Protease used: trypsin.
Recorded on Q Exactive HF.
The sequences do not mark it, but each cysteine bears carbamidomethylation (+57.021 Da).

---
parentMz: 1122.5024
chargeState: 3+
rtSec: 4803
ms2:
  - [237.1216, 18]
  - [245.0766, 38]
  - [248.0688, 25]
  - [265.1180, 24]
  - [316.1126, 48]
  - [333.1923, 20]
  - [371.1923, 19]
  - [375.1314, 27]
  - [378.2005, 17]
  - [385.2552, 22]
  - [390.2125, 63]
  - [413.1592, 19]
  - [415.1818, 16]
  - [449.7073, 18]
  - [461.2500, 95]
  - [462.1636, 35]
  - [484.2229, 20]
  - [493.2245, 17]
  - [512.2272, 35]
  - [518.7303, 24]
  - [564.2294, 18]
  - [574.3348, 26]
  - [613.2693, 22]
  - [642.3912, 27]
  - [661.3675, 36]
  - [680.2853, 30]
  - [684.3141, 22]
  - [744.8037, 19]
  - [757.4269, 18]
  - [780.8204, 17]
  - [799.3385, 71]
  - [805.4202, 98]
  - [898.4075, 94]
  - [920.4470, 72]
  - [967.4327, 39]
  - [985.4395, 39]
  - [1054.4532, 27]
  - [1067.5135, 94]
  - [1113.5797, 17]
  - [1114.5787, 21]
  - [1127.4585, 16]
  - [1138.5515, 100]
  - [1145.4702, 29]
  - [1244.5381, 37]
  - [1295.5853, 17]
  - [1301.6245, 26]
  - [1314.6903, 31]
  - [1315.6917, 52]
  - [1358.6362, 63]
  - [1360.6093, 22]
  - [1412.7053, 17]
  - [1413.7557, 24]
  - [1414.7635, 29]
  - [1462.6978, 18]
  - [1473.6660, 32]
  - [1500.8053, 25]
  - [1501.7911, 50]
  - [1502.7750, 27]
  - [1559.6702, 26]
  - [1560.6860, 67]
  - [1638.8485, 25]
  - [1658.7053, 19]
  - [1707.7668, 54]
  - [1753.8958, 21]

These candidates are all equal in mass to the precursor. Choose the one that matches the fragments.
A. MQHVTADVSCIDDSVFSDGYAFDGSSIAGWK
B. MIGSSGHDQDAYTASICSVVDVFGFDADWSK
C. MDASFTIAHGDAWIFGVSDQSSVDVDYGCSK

Candidate A, MQHVTADVSCIDDSVFSDGYAFDGSSIAGWK. b and y ions matched to peaks: 15 for A, 0 for B and 0 for C.

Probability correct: 0.90
Peaks accounted for:
* 333.1923 = y2 +WK
* 390.2125 = y3 +G
* 461.2500 = y4 +A
* 574.3348 = y5 +I
* 661.3675 = y6 +S
* 805.4202 = y8 +GS
* 920.4470 = y9 +D
* 1067.5135 = y10 +F
* 1138.5515 = y11 +A
* 1301.6245 = y12 +Y
* 1358.6362 = y13 +G
* 1473.6660 = y14 +D
* 1560.6860 = y15 +S
* 1707.7668 = y16 +F
* 1658.7053 = b15
* 613.2693 = b11-NH3^2
* 248.0688 = int(SC)
* 462.1636 = int(DVSC)